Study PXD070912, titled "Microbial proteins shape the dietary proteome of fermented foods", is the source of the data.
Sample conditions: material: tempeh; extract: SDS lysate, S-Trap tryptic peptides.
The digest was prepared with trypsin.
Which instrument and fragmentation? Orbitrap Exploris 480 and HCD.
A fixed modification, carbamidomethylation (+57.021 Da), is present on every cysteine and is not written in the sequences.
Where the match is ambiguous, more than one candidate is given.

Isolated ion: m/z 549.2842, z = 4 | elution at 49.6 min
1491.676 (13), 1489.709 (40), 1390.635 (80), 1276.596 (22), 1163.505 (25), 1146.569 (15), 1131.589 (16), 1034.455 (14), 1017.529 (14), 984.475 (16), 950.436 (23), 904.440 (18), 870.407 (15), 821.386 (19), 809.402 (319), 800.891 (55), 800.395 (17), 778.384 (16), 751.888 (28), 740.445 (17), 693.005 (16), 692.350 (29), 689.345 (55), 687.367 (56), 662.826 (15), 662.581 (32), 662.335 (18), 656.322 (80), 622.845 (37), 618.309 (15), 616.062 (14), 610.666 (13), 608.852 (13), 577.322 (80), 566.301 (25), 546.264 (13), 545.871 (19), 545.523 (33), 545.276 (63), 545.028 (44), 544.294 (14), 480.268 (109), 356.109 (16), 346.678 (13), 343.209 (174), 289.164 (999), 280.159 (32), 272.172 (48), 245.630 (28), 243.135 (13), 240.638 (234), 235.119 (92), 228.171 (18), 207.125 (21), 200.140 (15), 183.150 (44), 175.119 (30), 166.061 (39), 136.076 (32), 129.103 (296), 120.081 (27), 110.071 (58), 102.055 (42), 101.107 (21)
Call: KVNLERPMYLEEDPHAPR
Chance of being right: 99%
Molecular formula: C96H152N28O29S
Monoisotopic mass: 2193.1001 Da
Precursor mass error: +3.5 ppm
Backbone bonds with an ion: 14 of 17
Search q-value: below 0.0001
Precursor neutral mass: 2193.108 Da
Peak identities:
175.119  y1
272.172  y2
343.209  y3
480.268  y4
240.638  y4++
577.322  y5
289.164  y5++
692.350  y6
346.678  y6++
821.386  y7
950.436  y8
870.407  y14++
618.309  y15+++
656.322  y16+++
689.345  y17+++
228.171  b2
740.445  b6
1131.589  b9
566.301  b9++
622.845  b10++
687.367  b11++
751.888  b12++
809.402  b13++
800.395  b13-H2O++
800.891  b13-NH3++
101.107  a1
545.028  prec-NH3++++
207.125  internal-PH-CO
235.119  internal-PH
243.135  internal-LE
102.055  E immonium
110.071  H immonium
136.076  Y immonium
545.276  prec-NH3++++ M+1
545.523  prec-NH3++++ M+2